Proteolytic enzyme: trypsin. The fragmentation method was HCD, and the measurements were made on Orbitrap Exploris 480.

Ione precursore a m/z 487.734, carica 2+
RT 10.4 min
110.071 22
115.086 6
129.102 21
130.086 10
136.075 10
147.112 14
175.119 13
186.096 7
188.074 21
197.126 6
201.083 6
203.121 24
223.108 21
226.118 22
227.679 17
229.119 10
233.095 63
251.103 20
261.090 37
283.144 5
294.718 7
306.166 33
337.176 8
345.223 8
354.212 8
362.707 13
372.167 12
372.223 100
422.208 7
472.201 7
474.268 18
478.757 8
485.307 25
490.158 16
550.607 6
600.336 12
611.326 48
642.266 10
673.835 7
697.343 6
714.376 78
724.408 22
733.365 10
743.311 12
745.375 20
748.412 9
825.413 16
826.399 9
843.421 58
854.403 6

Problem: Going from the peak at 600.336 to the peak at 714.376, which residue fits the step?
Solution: Delta = 114.040; match: asparagine (N) (residue mass 114.043).

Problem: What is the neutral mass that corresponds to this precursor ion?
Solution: Evaluating 2 × (m/z − 1.00728) gives 973.453 Da.

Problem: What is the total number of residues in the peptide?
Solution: The peptide is 8 residues long.

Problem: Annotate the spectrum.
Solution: 129.102 -> y1-H2O; 130.086 -> y1-NH3; 147.112 -> y1; 226.118 -> int PQ; 229.119 -> int DL; 233.095 -> a2; 261.090 -> b2; 354.212 -> y3-H2O; 372.223 -> y3; 422.208 -> y7²⁺; 472.201 -> int ENDL; 485.307 -> y4; 490.158 -> b4; 600.336 -> y5; 697.343 -> y6-NH3; 714.376 -> y6; 825.413 -> y7-H2O; 826.399 -> y7-NH3; 843.421 -> y7

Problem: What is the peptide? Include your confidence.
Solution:
- MENDLPQK, 99%

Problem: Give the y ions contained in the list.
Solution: y1, y3, y4, y5, y6 and y7.

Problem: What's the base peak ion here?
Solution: The identity of the m/z 372.223 peak is y3: the last 3 residues (PQK), charge 1+.